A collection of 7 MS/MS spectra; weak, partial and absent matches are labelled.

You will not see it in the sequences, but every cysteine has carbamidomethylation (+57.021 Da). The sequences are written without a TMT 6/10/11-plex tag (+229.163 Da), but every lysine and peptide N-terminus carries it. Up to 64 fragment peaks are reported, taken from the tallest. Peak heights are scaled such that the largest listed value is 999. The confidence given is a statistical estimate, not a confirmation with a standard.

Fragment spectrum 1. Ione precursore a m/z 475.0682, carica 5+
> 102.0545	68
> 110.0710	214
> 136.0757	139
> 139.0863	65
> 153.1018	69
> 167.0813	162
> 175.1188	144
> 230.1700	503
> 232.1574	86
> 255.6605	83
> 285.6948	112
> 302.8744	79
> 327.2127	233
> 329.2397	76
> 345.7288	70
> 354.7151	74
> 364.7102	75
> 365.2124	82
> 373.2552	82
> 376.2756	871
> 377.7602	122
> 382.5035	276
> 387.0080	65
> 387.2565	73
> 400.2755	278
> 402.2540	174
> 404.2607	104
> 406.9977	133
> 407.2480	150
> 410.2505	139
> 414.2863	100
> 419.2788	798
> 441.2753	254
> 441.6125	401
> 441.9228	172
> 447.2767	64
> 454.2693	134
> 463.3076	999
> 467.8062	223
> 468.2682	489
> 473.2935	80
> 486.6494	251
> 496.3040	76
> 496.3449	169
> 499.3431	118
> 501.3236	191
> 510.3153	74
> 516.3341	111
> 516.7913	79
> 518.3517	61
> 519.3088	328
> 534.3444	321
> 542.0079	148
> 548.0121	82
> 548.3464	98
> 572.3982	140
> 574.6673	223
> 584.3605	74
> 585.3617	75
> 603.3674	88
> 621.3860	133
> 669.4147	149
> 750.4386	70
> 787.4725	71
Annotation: y1 (376.2756) | y2 (463.3076) | y2^2 (232.1574) | y3 (534.3444) | b1 (329.2397) | b2 (400.2755) | b3 (499.3431) | b5^2 (377.7602) | b6^2 (468.2682) | b7^2 (516.7913) | b9^3 (496.3040) | b10^2 (787.4725) | y3-H2O (516.3341) | y4-H3PO4 (603.3674) | y8-H3PO4^2 (621.3860) | b6-H3PO4^2 (419.2788) | b7-H3PO4^2 (467.8062) | whole tag (230.1700)
Ranked matches:
1) VAVVRT[+79.9663]PPKSPS[+79.9663]ASK: 0.75
2) VAVVRT[+79.9663]PPKS[+79.9663]PSASK: 0.20
The site of the modification is ambiguous.
Observed mass: 2370.305 Da

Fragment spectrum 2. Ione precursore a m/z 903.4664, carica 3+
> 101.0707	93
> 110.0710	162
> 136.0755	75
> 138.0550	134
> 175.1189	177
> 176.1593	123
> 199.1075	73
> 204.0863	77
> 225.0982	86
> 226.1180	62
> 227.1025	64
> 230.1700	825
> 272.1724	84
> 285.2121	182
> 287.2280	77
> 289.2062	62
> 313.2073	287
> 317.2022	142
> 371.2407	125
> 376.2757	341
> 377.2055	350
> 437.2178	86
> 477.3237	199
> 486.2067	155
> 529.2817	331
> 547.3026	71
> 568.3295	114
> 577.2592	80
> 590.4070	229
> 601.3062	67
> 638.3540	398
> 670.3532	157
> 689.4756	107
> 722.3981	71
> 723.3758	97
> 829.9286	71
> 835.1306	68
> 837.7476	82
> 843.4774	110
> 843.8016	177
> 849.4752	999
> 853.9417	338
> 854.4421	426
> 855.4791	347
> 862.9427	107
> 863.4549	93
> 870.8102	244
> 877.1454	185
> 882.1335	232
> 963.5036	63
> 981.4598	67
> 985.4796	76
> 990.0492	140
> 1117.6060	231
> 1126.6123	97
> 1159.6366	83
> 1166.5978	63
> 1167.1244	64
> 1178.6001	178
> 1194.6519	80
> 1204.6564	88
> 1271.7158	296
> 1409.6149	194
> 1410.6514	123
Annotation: y1 (376.2757) | y2 (477.3237) | y3 (590.4070) | y4 (689.4756) | y9 (1271.7158) | y20^2 (1166.5978) | b1 (377.2055) | y17-H3PO4^2 (990.0492) | y20-H3PO4^2 (1117.6060) | b4-CH4SO (568.3295) | b6-CH4SO (722.3981) | b12-H3PO4^2 (670.3532) | parent-H3PO4^3 (870.8102) | parent-CH4SO^3 (882.1335) | imm. Q (101.0707) | whole tag (230.1700)
Ranked matches:
1) M[+15.9949]PGTPGTGGRLS[+79.9663]PENNQVLTK: 0.60
2) M[+15.9949]PGT[+79.9663]PGTGGRLSPENNQVLTK: 0.20
3) M[+15.9949]PGTPGT[+79.9663]GGRLSPENNQVLTK: 0.05
The site of the modification is ambiguous.
Observed mass: 2707.377 Da

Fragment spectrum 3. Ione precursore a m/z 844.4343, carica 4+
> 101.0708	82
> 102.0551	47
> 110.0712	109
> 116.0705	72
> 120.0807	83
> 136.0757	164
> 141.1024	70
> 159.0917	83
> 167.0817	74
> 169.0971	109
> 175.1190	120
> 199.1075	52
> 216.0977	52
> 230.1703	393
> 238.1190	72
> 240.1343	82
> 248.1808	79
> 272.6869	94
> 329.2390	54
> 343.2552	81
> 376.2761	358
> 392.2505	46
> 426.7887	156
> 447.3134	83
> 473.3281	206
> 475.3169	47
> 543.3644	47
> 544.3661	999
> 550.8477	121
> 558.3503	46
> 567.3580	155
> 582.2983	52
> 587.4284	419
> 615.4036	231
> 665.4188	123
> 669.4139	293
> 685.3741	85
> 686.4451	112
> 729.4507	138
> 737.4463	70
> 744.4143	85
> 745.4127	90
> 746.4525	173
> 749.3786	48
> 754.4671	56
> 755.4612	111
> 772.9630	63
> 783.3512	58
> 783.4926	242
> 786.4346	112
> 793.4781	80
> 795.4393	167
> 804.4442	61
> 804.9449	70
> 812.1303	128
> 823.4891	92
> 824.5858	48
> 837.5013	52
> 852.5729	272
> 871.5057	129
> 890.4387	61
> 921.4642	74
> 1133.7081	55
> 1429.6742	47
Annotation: y1 (376.2761) | y2 (447.3134) | y3 (544.3661) | y3^2 (272.6869) | y4 (615.4036) | y5 (686.4451) | y6 (783.4926) | y6^2 (392.2505) | b1 (587.4284) | b4 (852.5729) | b4^2 (426.7887) | b5^2 (475.3169) | b7 (1133.7081) | b7^2 (567.3580) | b9^2 (665.4188) | b10^2 (729.4507) | b11^2 (772.9630) | y5-NH3 (669.4139) | b7-H2O^2 (558.3503) | b13-H3PO4^2 (871.5057) | PA-CO internal (141.1024) | PA internal (169.0971) | QS internal (216.0977) | PAA internal (240.1343) | imm. Q (101.0708) | imm. W (159.0917) | whole tag (230.1703)
Ranked matches:
1) KPPAPPSPVQSQS[+79.9663]PSTNWS[+79.9663]PAAPAK: 0.75
2) KPPAPPSPVQSQS[+79.9663]PS[+79.9663]TNWSPAAPAK: 0.10
3) KPPAPPSPVQSQS[+79.9663]PST[+79.9663]NWSPAAPAK: 0.05
The site of the modification is ambiguous.
Observed mass: 3373.708 Da

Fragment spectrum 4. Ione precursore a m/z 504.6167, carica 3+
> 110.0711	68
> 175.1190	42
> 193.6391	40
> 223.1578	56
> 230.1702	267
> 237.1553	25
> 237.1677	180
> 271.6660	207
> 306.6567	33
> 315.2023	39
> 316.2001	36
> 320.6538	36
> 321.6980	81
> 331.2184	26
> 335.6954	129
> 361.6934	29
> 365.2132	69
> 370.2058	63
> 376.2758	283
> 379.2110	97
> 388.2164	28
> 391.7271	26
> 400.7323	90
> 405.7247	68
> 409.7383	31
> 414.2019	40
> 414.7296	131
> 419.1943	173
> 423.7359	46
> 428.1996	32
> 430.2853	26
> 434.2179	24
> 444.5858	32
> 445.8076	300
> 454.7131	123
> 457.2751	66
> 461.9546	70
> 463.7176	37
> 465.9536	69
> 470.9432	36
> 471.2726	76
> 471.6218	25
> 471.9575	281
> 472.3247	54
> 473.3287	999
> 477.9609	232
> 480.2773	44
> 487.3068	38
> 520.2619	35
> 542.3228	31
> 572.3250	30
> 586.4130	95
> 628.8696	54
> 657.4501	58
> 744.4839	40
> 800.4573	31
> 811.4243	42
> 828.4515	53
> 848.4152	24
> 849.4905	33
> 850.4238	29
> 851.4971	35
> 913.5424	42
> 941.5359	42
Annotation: y1 (376.2758) | y2 (473.3287) | y2^2 (237.1677) | y3 (586.4130) | y4 (657.4501) | y5 (744.4839) | b1^2 (193.6391) | b2^2 (237.1553) | b3^2 (320.6538) | b5^2 (428.1996) | b6^2 (463.7176) | b7^2 (520.2619) | b3-H3PO4 (542.3228) | b3-H3PO4^2 (271.6660) | b4-H3PO4^2 (335.6954) | b5-H3PO4^2 (379.2110) | b5-H2O^2 (419.1943) | b6-H3PO4 (828.4515) | b6-H3PO4^2 (414.7296) | b6-H2O^2 (454.7131) | b7-H3PO4 (941.5359) | b7-H3PO4^2 (471.2726) | parent-H3PO4^3 (471.9575) | whole tag (230.1702)
Ranked matches:
1) RSS[+79.9663]QSALPK: 0.90
2) RS[+79.9663]SQSALPK: 0.10
The site of the modification is ambiguous.
Intensity explained: 61%
Observed mass: 1510.828 Da

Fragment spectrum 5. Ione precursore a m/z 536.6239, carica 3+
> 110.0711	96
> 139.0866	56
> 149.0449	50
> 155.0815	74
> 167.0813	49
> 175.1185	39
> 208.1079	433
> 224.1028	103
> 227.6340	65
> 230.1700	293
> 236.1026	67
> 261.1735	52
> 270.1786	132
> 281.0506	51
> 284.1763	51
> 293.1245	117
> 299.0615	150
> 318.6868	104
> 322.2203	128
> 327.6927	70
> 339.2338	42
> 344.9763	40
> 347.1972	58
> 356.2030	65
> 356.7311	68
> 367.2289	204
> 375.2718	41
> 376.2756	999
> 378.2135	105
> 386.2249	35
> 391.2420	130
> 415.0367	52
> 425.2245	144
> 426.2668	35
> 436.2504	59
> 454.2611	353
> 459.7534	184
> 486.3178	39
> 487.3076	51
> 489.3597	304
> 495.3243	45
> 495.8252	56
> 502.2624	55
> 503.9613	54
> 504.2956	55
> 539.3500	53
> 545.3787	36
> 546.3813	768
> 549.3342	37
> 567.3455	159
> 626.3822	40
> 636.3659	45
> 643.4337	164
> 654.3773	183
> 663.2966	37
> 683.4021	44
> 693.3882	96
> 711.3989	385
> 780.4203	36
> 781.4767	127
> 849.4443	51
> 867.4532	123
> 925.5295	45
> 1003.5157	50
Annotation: y1 (376.2756) | y2 (489.3597) | y3 (546.3813) | y4 (643.4337) | y4^2 (322.2203) | b1 (367.2289) | b2 (454.2611) | b2^2 (227.6340) | b3 (567.3455) | b3^2 (284.1763) | b4 (654.3773) | b4^2 (327.6927) | b5 (711.3989) | b5^2 (356.2030) | y5-H3PO4^2 (356.7311) | b2-H2O (436.2504) | b3-H2O (549.3342) | b4-H2O (636.3659) | b4-H2O^2 (318.6868) | b5-H2O (693.3882) | b5-H2O^2 (347.1972) | b6-H2O (780.4203) | b7-H3PO4 (867.4532) | a1 (339.2338) | a2 (426.2668) | a3 (539.3500) | a4 (626.3822) | a5 (683.4021) | parent-H3PO4^3 (503.9613) | PG internal (155.0815) | imm. H (110.0711) | whole tag (230.1700) | parent-H3PO4^3 13C (504.2956)
Ranked matches:
1) HSLSGSS[+79.9663]PGIK: 0.95
Intensity explained: 67%
Observed mass: 1606.850 Da

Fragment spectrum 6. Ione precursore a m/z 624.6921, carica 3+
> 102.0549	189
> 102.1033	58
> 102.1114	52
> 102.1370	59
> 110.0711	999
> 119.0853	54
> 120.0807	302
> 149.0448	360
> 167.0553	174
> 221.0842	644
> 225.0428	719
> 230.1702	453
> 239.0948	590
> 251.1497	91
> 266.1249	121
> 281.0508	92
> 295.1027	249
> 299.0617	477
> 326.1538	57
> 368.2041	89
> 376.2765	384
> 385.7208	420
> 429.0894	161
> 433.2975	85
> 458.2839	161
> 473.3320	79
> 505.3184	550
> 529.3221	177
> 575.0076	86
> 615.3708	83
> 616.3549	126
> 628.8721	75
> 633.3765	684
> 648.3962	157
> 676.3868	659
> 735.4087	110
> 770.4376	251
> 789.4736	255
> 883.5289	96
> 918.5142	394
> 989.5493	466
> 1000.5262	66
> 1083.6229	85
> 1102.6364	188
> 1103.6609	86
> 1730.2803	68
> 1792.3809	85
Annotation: y1 (376.2765) | y2 (505.3184) | y3 (633.3765) | y4 (770.4376) | y4^2 (385.7208) | y5 (883.5289) | b2 (458.2839) | b3 (529.3221) | b4 (676.3868) | b5 (789.4736) | b6 (918.5142) | b7 (989.5493) | b8 (1102.6364) | y3-H2O (615.3708) | y3-NH3 (616.3549) | a4 (648.3962) | LH internal (251.1497) | HQ internal (266.1249) | imm. E (102.0549) | imm. H (110.0711) | imm. F (120.0807) | whole tag (230.1702)
Ranked matches:
1) LDAFIEALHQEK: 0.99
Intensity explained: 61%
Observed mass: 1871.054 Da

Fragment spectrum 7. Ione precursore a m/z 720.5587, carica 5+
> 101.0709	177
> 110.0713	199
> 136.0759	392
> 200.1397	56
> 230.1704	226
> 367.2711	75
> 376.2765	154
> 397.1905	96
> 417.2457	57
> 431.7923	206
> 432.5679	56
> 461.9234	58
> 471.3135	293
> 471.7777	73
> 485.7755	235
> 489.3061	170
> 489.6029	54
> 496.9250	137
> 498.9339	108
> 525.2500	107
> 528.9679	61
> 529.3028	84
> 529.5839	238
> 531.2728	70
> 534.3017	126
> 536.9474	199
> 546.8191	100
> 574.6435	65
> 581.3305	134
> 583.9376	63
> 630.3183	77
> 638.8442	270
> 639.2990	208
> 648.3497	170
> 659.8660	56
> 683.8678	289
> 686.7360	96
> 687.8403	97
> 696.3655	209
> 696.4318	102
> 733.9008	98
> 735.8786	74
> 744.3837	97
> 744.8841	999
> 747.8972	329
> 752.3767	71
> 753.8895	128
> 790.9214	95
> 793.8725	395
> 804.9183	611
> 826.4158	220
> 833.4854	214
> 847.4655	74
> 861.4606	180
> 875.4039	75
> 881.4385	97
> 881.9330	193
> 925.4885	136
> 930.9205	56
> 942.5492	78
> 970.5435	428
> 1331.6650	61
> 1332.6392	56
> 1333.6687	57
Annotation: y1 (376.2765) | y2^2 (367.2711) | y3^2 (431.7923) | y4^2 (489.3061) | y5^2 (546.8191) | y6^2 (630.3183) | y9^2 (793.8725) | y9^3 (529.5839) | y10^2 (875.4039) | y10^3 (583.9376) | b3 (471.3135) | b5 (696.4318) | b6 (833.4854) | b6^2 (417.2457) | b7 (970.5435) | b7^2 (485.7755) | b8^2 (534.3017) | b10^2 (648.3497) | b10^3 (432.5679) | b11^2 (683.8678) | b12^2 (747.8972) | b12^3 (498.9339) | b13^2 (804.9183) | b13^3 (536.9474) | b14^2 (861.4606) | b14^3 (574.6435) | b15^2 (925.4885) | y6-H3PO4^2 (581.3305) | y7-H3PO4^2 (638.8442) | y9-H3PO4^2 (744.8841) | y10-H3PO4^2 (826.4158) | y11-NH3^2 (930.9205) | a7 (942.5492) | PPMA internal (397.1905) | PPMAQ internal (525.2500) | imm. Q (101.0709) | imm. H (110.0713) | imm. Y (136.0759) | whole tag (230.1704)
Ranked matches:
1) AGIPQHHPPMAQNLQYPDDS[+79.9663]DDEKK: 0.99
Intensity explained: 77%
Observed mass: 3597.757 Da

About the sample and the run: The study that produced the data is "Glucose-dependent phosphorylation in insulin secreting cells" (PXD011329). Material from Rattus norvegicus was analysed. The protease used was trypsin. The data come from LTQ Orbitrap Elite.